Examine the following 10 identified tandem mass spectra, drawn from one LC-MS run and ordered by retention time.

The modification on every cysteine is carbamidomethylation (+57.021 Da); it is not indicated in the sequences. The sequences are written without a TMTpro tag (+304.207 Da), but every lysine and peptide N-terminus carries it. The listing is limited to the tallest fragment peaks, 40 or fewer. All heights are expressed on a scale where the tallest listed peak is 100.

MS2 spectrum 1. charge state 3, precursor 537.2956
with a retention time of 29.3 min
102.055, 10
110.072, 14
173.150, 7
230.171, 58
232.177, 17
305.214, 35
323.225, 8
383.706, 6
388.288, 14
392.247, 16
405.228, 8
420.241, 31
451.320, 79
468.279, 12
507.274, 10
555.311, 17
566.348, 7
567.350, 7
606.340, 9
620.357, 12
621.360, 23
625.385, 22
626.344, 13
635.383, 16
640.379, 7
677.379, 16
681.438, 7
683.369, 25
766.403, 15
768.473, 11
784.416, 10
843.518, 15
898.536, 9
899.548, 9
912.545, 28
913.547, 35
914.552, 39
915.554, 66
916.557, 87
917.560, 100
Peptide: YSAGTAESSK at M+1 [99%]
Marked peaks: imm. E at 102.055; intact tag at 305.214; y1+ at 451.320; b1+ at 468.279; b2+ at 555.311; y3+ at 625.385; b3+ at 626.344; b4+ at 683.369; b5-H2O+ at 766.403; b5+ at 784.416

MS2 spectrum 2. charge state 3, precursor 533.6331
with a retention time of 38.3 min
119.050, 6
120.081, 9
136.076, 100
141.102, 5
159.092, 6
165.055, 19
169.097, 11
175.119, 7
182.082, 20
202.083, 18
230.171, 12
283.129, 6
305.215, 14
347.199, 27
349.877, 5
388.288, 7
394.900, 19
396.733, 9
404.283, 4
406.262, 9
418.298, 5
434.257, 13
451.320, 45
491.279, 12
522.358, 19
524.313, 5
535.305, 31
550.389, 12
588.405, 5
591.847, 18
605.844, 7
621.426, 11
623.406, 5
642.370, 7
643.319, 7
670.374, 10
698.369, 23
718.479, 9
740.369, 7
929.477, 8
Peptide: TEYYNTAK at M+1 [98%]
Marked peaks: imm. Y at 136.076; intact tag at 305.215; b1+ at 406.262; y1+ at 451.320; y2+ at 522.358; b2+ at 535.305; y3+ at 623.406; a3+ at 670.374; b3+ at 698.369

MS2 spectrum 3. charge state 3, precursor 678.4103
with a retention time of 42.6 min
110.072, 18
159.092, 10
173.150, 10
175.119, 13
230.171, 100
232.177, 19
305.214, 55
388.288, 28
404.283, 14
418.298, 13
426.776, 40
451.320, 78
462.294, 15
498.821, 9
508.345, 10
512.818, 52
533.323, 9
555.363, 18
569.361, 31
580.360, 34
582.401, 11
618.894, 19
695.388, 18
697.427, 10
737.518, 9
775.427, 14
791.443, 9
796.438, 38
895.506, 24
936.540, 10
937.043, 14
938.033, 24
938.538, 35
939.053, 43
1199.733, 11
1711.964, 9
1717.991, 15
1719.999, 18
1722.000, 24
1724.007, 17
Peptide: KDATIVTDEK at M+1 [99%]
Marked peaks: intact tag at 305.214; b2++ at 426.776; y1+ at 451.320; b3++ at 462.294; b4++ at 512.818; b5++ at 569.361; y2+ at 580.360; b6++ at 618.894; y3+ at 695.388; b1+ at 737.518; y4+ at 796.438; y5+ at 895.506

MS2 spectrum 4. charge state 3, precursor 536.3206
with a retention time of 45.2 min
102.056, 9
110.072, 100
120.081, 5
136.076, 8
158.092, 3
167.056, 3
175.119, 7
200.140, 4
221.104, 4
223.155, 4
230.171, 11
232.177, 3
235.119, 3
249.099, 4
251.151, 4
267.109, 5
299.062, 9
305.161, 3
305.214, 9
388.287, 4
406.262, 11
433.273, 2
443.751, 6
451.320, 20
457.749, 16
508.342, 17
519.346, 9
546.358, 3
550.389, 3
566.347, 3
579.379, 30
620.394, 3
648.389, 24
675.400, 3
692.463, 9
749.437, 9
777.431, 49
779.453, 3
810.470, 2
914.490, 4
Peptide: TLEEHLAGK at M+1 [99%]
Marked peaks: imm. E at 102.056; imm. H at 110.072; internal HL-CO at 223.155; internal EH-H2O at 249.099; internal HL at 251.151; internal EH at 267.109; intact tag at 305.214; b1+ at 406.262; y1+ at 451.320; b5++ at 457.749; y2+ at 508.342; b2+ at 519.346; y3+ at 579.379; a3+ at 620.394; b3+ at 648.389; y4+ at 692.463; a4+ at 749.437; b4+ at 777.431; b5+ at 914.490

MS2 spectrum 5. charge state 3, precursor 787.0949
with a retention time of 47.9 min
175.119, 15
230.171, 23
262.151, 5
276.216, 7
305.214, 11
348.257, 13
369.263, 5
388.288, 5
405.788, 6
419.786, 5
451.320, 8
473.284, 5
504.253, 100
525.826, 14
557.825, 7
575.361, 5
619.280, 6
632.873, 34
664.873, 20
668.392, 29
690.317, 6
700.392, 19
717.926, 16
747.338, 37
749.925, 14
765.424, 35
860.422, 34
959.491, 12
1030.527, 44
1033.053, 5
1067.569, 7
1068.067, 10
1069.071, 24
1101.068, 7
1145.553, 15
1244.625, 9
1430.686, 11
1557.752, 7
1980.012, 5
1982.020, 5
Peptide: KTM(ox)EVDAVIGADGANSR at M+1 [99%]
Marked peaks: y1+ at 175.119; y2+ at 262.151; intact tag at 305.214; b1++ at 369.263; b2++ at 419.786; y5+ at 504.253; b4++ at 557.825; y6+ at 619.280; b6++ at 664.873; y7+ at 690.317; b7++ at 700.392; y8+ at 747.338; b8++ at 749.925; parent-CH4SO+++ at 765.424; y9+ at 860.422; y10+ at 959.491; y11+ at 1030.527; y12+ at 1145.553; y13+ at 1244.625; y16-CH4SO+ at 1557.752

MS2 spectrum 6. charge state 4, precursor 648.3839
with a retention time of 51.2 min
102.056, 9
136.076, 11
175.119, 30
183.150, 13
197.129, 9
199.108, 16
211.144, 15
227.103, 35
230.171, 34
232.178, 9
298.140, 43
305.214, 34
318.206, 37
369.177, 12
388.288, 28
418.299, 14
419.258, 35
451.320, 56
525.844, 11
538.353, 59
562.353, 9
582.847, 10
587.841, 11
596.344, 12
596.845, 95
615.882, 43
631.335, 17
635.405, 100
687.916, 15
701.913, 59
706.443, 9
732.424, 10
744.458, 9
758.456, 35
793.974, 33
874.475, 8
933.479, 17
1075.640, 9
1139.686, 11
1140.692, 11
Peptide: NPDEKPLIAPEAAPSK at M+1 [99%]
Marked peaks: imm. E at 102.056; internal PL-CO at 183.150; internal PE-CO at 199.108; internal PL at 211.144; internal PE at 227.103; internal APE at 298.140; intact tag at 305.214; y3++ at 318.206; internal APEA at 369.177; b1+ at 419.258; y1+ at 451.320; y2+ at 538.353; internal EK at 562.353; b5-H2O++ at 587.841; b5++ at 596.845; b3+ at 631.335; y3+ at 635.405; b7++ at 701.913; y4+ at 706.443; b8++ at 758.456; b9++ at 793.974

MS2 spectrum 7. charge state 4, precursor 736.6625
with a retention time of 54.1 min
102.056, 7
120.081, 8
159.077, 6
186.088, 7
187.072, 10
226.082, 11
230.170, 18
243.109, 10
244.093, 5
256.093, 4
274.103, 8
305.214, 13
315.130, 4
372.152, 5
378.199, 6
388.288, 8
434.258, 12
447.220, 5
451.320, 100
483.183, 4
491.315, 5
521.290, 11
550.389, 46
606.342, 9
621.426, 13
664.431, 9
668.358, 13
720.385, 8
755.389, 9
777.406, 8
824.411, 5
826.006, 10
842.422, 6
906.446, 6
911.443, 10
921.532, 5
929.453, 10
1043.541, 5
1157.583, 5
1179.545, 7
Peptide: SVDGGGESADLPGKGETINVK at M+1 [99%]
Marked peaks: imm. E at 102.056; internal SA at 159.077; internal GE at 187.072; internal GGE-H2O at 226.082; internal GGE at 244.093; internal GES-H2O at 256.093; internal GES at 274.103; intact tag at 305.214; y1+ at 451.320; b2+ at 491.315; y2+ at 550.389; b3+ at 606.342; y3+ at 664.431; b5+ at 720.385; b6+ at 777.406; y10++ at 826.006; b7+ at 906.446; b10+ at 1179.545

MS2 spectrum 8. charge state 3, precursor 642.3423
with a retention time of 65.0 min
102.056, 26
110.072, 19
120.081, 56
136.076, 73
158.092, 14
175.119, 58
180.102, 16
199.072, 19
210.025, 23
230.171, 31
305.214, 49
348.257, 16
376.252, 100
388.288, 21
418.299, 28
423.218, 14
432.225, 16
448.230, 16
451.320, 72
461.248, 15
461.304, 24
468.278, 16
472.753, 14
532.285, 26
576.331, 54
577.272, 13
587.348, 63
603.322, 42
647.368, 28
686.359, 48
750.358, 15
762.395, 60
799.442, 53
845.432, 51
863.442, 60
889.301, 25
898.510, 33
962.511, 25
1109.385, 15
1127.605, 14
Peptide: GVDADTVVLM(ox)AAQASR at M+1 [99%]
Marked peaks: y1-NH3+ at 158.092; y1+ at 175.119; intact tag at 305.214; y8-H2O++ at 423.218; y8++ at 432.225; y4+ at 461.248; b2+ at 461.304; y9-H2O++ at 472.753; y5+ at 532.285; b3+ at 576.331; y6+ at 603.322; b4+ at 647.368; y7-CH4SO+ at 686.359; y7+ at 750.358; b5+ at 762.395; y8-CH4SO+ at 799.442; b6-H2O+ at 845.432; b6+ at 863.442; y9-CH4SO+ at 898.510; b7+ at 962.511

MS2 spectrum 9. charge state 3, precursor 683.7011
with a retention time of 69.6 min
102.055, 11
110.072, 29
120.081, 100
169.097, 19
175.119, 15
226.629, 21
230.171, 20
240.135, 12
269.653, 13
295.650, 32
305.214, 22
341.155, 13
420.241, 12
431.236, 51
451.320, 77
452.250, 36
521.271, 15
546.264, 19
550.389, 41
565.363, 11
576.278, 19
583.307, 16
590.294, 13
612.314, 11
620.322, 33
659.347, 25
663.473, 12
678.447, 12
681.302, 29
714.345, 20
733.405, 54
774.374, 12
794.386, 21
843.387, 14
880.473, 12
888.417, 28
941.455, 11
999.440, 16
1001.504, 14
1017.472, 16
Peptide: DYMESSPAAELVK at M+1 [99%]
Marked peaks: imm. E at 102.055; internal PAA at 240.135; intact tag at 305.214; b1+ at 420.241; y1+ at 451.320; y2+ at 550.389; b2+ at 583.307; y3+ at 663.473; b3+ at 714.345; y11++ at 733.405; b4+ at 843.387; b6-H2O+ at 999.440

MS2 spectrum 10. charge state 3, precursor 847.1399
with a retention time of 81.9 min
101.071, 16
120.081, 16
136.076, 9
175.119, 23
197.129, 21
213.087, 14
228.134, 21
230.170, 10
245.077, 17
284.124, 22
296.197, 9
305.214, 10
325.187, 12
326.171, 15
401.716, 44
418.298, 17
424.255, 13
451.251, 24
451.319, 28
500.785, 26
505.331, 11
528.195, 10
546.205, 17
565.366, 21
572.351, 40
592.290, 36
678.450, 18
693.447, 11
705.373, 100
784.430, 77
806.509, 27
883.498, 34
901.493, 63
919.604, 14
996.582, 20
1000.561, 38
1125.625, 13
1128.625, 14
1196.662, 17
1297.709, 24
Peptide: DGDLPVVQITAELVPDIVGQR at M+1 [99%]
Marked peaks: imm. Q at 101.071; y1+ at 175.119; internal PV at 197.129; internal PD at 213.087; internal VQ at 228.134; internal PVV at 296.197; intact tag at 305.214; internal DLP at 326.171; internal PVVQ at 424.255; y5+ at 572.351; b3+ at 592.290; b4+ at 705.373; y7+ at 784.430; y8+ at 883.498; b6+ at 901.493; y9+ at 996.582; b7+ at 1000.561; y10+ at 1125.625; b8+ at 1128.625; y11+ at 1196.662; y12+ at 1297.709

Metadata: Source organism: Arabidopsis thaliana. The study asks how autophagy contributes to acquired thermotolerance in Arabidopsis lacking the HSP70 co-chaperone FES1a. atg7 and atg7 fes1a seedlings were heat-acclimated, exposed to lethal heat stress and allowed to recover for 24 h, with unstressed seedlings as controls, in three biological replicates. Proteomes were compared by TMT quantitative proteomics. The sample: material: seedlings; medium: MS solid medium. The peptides result from digestion with trypsin. The fragmentation method was HCD, and the measurements were made on Q Exactive HF.